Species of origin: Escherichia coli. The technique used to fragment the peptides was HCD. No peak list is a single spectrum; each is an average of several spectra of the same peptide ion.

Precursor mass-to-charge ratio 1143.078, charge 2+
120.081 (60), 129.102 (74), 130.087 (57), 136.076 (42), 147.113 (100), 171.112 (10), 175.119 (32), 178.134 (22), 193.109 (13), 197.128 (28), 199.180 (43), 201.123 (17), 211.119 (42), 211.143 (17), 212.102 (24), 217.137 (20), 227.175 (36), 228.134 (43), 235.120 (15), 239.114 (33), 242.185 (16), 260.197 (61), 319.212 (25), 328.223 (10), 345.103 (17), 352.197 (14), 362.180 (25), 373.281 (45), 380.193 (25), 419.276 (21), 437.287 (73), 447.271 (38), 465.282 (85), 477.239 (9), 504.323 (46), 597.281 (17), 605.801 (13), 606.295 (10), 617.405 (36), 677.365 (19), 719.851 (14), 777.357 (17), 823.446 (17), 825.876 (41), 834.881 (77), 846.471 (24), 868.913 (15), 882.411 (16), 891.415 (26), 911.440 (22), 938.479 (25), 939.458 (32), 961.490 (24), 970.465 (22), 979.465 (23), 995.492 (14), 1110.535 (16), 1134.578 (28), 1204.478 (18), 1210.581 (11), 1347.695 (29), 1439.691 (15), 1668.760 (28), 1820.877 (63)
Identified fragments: y1 +K (147.113), y2 +I (260.197), y3 +L (373.281), y4 +M (504.323), y5 +I (617.405), y7 +ND (846.471), y8 +D (961.490), y12 (1347.695), y16 (1820.877), y17^2+ +H (979.465), b2 +II (227.175), b3 +T (328.223), b4 +H (465.282), b7 +PNF (823.446), b8 +N[+0.9840] (938.479), b9 +G (995.492), b10 +N[+0.9840] (1110.535), b11^2+ +T (606.295), b13 +LD (1439.691), b14^2+ +N (777.357), b15 +D (1668.760), b15^2+ (834.881), b16^2+ +I (891.415), y1-18 (129.102), y1-17 (130.087), y2-18 (242.185), y17-18^2+ (970.465), b4-18 (447.271), b11-18^2+ (597.281), b15-18^2+ (825.876), b16-18^2+ (882.411), a2 (199.180), a4 (437.287), parent-17^2+ (1134.578), int TH-28 (211.119), int PN (212.102), int HP (235.120), int TH (239.114), int DND (345.103), int ITH (352.197), imm. F (120.081)
Match: IITHPNFN[+0.9840]GN[+0.9840]TLDNDIMLIK
Confidence in the match: 85%
Other candidates: IITHPN[+0.9840]FNGN[+0.9840]TLDNDIMLIK - 15%
Elemental formula: C101H161N25O33S
Monoisotopic mass: 2284.1409 Da
Explained intensity: 75%
Cleavages seen: 16 of 19